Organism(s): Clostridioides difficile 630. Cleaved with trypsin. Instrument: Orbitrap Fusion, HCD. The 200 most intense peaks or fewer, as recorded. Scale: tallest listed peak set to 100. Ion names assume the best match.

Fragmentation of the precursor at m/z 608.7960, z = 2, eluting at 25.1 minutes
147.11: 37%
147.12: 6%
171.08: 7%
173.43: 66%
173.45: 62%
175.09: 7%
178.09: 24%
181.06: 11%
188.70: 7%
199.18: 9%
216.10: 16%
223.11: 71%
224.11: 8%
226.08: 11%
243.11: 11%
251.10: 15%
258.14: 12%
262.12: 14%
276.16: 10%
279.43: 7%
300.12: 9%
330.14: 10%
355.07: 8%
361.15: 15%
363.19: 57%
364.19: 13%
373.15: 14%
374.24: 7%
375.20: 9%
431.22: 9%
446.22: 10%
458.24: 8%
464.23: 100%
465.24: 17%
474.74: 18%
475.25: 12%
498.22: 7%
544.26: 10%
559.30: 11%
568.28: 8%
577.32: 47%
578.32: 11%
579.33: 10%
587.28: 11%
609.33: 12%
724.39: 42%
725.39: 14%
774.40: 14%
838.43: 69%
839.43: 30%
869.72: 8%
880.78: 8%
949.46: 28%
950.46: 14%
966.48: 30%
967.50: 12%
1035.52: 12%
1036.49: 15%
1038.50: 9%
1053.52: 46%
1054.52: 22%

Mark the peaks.
464.23 y(4) | 223.11 a(2) | 838.43 y(7) | 363.19 y(3) | 577.32 y(5) | 1053.52 y(9) | 724.39 y(6) | 147.11 y(1) | 966.48 y(8) | 839.43 y(7) 13C | 949.46 y(8)-NH3 | 1054.52 y(9) 13C | 474.74 y(8)-H2O++ | 465.24 y(4) 13C | 216.10 internal SQ | 1036.49 y(9)-NH3 | 361.15 b(3)-H2O | 251.10 b(2) | 725.39 y(6) 13C | 262.12 internal NF | 950.46 y(8)-NH3 13C | 364.19 y(3) 13C | 258.14 y(2)-H2O | 475.25 y(8)-H2O++ 13C | 578.32 y(5) 13C | 243.11 internal QN | 276.16 y(2) | 446.22 y(4)-H2O | 330.14 internal SQN | 375.20 internal NFL | 224.11 a(2) 13C

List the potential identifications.
* YSQNFLTSEK | 99%

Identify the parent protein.
rRNA adenine N-6-methyltransferase (ermB, Q187X3), residues 7 to 16.

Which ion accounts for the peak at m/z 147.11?
Peak m/z 147.11 -> y(1): the last residue (K), charge 1+.

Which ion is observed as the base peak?
Peak at m/z 464.23, assigned y(4): the last 4 residues (TSEK), charge 1+.